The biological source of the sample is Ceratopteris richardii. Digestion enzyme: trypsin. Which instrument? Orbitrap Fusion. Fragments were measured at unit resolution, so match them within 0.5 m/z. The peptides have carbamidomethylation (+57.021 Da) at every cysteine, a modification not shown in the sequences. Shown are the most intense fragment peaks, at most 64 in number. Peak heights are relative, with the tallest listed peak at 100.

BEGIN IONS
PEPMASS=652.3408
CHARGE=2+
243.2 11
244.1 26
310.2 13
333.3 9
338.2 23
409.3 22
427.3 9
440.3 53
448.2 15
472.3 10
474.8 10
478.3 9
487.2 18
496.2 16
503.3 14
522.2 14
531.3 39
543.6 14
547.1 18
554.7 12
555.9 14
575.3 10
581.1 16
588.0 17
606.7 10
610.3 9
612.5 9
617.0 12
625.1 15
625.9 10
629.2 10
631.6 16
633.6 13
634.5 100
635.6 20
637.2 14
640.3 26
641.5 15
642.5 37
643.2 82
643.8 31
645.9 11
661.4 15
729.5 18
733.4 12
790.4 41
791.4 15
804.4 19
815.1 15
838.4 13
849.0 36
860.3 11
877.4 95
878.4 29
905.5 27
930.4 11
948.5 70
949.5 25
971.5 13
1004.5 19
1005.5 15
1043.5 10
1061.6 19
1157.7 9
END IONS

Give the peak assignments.
243.2 -> b2, 333.3 -> y3, 338.2 -> b3-H2O, 409.3 -> b4-H2O, 427.3 -> b4, 448.2 -> y4, 474.8 -> y9(2+), 496.2 -> b5-H2O, 531.3 -> y10(2+), 588.0 -> y11(2+), 661.4 -> y6, 790.4 -> y7, 791.4 -> y7 M+1, 838.4 -> b8-H2O, 860.3 -> y8-NH3, 877.4 -> y8, 878.4 -> y8 M+1, 930.4 -> y9-H2O, 948.5 -> y9, 949.5 -> y9 M+1, 971.5 -> b9, 1043.5 -> y10-H2O, 1061.6 -> y10, 1157.7 -> b11 or y11-NH3

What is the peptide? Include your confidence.
ELLASENVDSVK
Conf.: 0.99
Not ruled out: none

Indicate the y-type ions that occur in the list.
y3, y4, y6, y7, y8, y9, y10 and y11.

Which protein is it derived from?
Endoplasmin homolog (KP509_32G055000, A0A8T2QTH4), residues 641 to 652.

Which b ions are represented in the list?
b2, b4 and b9.